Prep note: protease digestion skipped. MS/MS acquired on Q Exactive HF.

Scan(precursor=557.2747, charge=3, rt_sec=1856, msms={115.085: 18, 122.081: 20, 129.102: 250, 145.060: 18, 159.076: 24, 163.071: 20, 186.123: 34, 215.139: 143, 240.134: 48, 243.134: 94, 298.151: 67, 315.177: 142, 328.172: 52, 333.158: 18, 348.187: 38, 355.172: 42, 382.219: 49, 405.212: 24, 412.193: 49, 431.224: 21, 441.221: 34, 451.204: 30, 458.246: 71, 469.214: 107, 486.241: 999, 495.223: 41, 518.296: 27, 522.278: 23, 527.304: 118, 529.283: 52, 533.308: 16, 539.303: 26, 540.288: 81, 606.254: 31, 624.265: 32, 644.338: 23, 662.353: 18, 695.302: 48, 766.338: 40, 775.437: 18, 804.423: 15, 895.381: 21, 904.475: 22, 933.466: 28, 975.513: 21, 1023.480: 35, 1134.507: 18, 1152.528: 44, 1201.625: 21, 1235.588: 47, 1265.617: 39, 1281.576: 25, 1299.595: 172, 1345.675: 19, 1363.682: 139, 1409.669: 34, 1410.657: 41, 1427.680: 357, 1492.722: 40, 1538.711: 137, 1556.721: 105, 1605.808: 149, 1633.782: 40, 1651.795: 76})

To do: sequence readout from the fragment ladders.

The precursor ion (m/z 557.2747, charge 3+) has a neutral mass of 1668.802 Da.

Series: y; read from: C-terminus; start: water plus a proton (19.018):
y2 163.071: +144.053 = a gap that may be G + S (this step gives no order)
y4 348.187: +185.116 = a gap that may be G + K (this step gives no order)
y5 495.223: +147.036 = M(+15.99)
y6 624.265: +129.042 = E
y7 695.302: +71.037 = A
y8 766.338: +71.036 = A
y9 895.381: +129.043 = E
y10 1023.480: +128.099 = K
y11 1152.528: +129.048 = E
y12 1299.595: +147.067 = F
y13 1427.680: +128.085 = K
y14 1556.721: +129.041 = E
What is left from the last y ion to MH+: 113.09 = L/I

b series | from N-terminus | start H+ (1.007):
b2 243.134: +242.127 = a gap that may be E + L/I, or K + N (this step gives no order)
b4 518.296: +275.162 = a gap that may be F + K (this step gives no order)
b6 775.437: +257.141 = a gap that may be E + K, or R + T (this step gives no order)
b7 904.475: +129.038 = E
b8 975.513: +71.038 = A

Putting the steps together: LEKFEKEAAEM[Oxidation]<gap 185.116><gap 144.053>. This is not a full sequence. L stands for leucine or isoleucine, which have the same mass.

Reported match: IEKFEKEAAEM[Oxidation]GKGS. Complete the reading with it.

Gap 185.116 -> GK (185.116)
Gap 144.053 -> GS (144.053)
The peptide's calculated mass is 1668.803 Da.

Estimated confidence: 99%
Explained peaks: 145.060 [y2-H2O] | 163.071 [y2] | 215.139 [a2] | 243.134 [b2] | 333.158 [int(M[Oxidation]GK)] | 348.187 [y4] | 405.212 [int(EKF)] | 431.224 [y5-CH4SO] | 495.223 [y5] | 518.296 [b4] | 533.308 [int(KFEK)] | 606.254 [y6-H2O] | 624.265 [y6] | 695.302 [y7] | 766.338 [y8] | 775.437 [b6] | 895.381 [y9] | 904.475 [b7] | 975.513 [b8] | 1023.480 [y10] | 1134.507 [y11-H2O] | 1152.528 [y11] | 1235.588 [y12-CH4SO] | 1281.576 [y12-H2O] | 1299.595 [y12] | 1363.682 [y13-CH4SO] | 1409.669 [y13-H2O] | 1410.657 [y13-NH3] | 1427.680 [y13] | 1492.722 [y14-CH4SO] | 1538.711 [y14-H2O] | 1556.721 [y14]